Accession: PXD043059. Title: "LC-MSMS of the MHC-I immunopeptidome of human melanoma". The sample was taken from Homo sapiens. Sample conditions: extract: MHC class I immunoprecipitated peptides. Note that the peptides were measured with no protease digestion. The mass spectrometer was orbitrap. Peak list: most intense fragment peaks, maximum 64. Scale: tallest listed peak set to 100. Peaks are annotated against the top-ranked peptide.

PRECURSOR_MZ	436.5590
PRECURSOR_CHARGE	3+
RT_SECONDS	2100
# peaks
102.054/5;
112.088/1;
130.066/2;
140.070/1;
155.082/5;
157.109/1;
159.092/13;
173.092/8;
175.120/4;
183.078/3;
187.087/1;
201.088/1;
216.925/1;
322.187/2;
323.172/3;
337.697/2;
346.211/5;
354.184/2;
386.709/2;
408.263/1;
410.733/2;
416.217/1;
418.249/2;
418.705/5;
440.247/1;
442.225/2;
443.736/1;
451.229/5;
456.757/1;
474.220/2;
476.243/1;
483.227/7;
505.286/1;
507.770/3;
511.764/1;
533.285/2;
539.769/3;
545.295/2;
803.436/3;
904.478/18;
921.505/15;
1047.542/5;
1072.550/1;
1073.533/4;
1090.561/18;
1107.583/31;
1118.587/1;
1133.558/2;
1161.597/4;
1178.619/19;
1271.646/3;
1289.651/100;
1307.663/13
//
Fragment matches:
175.120,y1 +R
322.187,y2 +F
346.211,y5^2 +GRR
410.733,y6^2 +E
921.505,y7 +T
1107.583,y8 +W
1178.619,y9 +A
201.088,b2 +EA
1133.558,b9
157.109,y1-H2O
337.697,y5-NH3^2
803.436,y6-NH3
904.478,y7-NH3
1090.561,y8-NH3
545.295,y8-H2O^2
1161.597,y9-NH3
183.078,b2-H2O
102.054,a1
173.092,a2
1307.663,precursor
112.088,immonium R-NH3
159.092,immonium W
Putative peptide: EAWTEGRRFR - 0.99
Modified residues: none | Elemental formula: C57H86N20O16 | Precursor error: +1.6 ppm | Cleavages seen: 7 of 9 | Source protein: Translation initiation factor eIF2B subunit delta (EIF2B4, Q9UI10) | Organism: Homo sapiens | Measured neutral mass: 1306.655 Da | Stretches of unproven order: G6-R8